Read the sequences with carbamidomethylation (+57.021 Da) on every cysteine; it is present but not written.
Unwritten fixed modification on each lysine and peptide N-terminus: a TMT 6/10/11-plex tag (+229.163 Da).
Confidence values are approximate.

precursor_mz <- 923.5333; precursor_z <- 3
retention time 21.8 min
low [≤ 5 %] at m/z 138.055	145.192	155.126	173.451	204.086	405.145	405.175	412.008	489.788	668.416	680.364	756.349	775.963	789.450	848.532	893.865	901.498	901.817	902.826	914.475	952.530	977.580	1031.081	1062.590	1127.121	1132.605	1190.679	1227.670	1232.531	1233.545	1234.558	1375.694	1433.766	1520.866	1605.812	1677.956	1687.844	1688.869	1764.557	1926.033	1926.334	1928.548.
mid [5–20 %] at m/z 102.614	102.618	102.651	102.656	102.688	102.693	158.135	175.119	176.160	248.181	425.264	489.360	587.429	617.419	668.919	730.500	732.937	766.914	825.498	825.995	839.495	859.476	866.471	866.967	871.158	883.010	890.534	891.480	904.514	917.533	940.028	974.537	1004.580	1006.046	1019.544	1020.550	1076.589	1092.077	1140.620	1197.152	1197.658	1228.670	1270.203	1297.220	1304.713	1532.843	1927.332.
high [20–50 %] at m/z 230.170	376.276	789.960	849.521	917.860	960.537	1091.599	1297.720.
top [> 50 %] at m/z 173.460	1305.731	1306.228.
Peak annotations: 230.170 [whole tag]; 376.276 [y1]; 425.264 [b3^2]; 489.360 [y2]; 489.788 [b4^2]; 587.429 [b1]; 617.419 [y3]; 668.416 [b5^2]; 668.919 [b5^2 isotope]; 730.500 [y4]; 732.937 [b6^2]; 789.960 [b7^2]; 839.495 [b8^2]; 849.521 [b3]; 883.010 [b9^2]; 890.534 [y5]; 917.533 [prec-18^3]; 917.860 [prec-17^3]; 940.028 [b10^2]; 960.537 [y12^2]; 1004.580 [y6]; 1076.589 [b12^2]; 1091.599 [y7]; 1140.620 [b13^2]; 1190.679 [y8]; 1197.152 [b14^2]; 1197.658 [b14^2 isotope]; 1304.713 [y9]; 1433.766 [y10]
Candidate peptides:
#1 KFDEKENVSNCIQLK - 0.99
PTMs: only the fixed ones
Mass error: +2.4 ppm
Matched intensity: 39%
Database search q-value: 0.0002
Protein match: Malignant T-cell-amplified sequence 1 (MCTS1, Q9ULC4)
Residues: 4-18
Species: Homo sapiens
Precursor neutral mass: 2767.578 Da

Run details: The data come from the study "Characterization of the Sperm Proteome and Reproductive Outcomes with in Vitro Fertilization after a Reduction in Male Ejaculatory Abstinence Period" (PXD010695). In terms of species, the sample is from Homo sapiens. Conditions of this sample: material: sperm from semen; clinical group: normal. Protease for the digest: trypsin. The fragmentation method was HCD, and the measurements were made on Orbitrap Fusion.